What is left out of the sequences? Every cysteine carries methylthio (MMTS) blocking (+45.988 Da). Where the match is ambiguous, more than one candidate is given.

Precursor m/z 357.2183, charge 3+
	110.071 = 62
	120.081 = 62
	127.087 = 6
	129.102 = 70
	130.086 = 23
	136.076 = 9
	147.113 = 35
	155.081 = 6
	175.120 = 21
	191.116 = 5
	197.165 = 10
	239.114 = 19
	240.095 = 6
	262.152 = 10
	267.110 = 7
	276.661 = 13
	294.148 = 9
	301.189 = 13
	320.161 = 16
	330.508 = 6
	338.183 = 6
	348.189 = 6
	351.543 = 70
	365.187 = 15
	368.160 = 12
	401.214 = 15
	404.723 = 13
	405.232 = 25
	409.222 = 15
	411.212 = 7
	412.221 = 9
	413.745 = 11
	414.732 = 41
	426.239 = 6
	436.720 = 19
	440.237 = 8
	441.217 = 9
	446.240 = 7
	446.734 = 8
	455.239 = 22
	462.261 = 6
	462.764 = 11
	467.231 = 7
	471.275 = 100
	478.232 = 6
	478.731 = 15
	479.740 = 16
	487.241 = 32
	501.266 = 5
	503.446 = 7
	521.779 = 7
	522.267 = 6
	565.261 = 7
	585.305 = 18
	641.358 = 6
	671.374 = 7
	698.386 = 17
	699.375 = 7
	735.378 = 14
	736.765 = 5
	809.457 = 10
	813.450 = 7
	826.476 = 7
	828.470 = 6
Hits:
  KILREEGPK - firm, 98%
PTMs: none; Theoretical neutral mass: 1068.6291 Da; Bond coverage: 5 of 8; Organism: Rattus norvegicus; Measured neutral mass: 1068.633 Da; Residues the ladder does not order: L3-E6
Assignments: 471.275 y8^2+, 129.102 y1-18, 351.543 precursor-17^3+, 414.732 y7^2+, 147.113 y1, 405.232 b7-17^2+, 130.086 y1-17, 301.189 y3, 413.745 b7^2+, 462.764 y8-17^2+, 809.457 b7-17, 412.221 y4-18, 826.476 b7, 462.261 b8^2+, 828.470 y7

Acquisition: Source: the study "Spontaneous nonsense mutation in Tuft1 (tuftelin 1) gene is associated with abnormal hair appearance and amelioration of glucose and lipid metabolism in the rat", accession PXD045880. The sample analysed here came from Rattus norvegicus. The sample: strain: BXH6 recombinant inbred; material: liver; genotype: wild type. Digestion: trypsin. MS/MS on Orbitrap Exploris 480, fragmentation by HCD.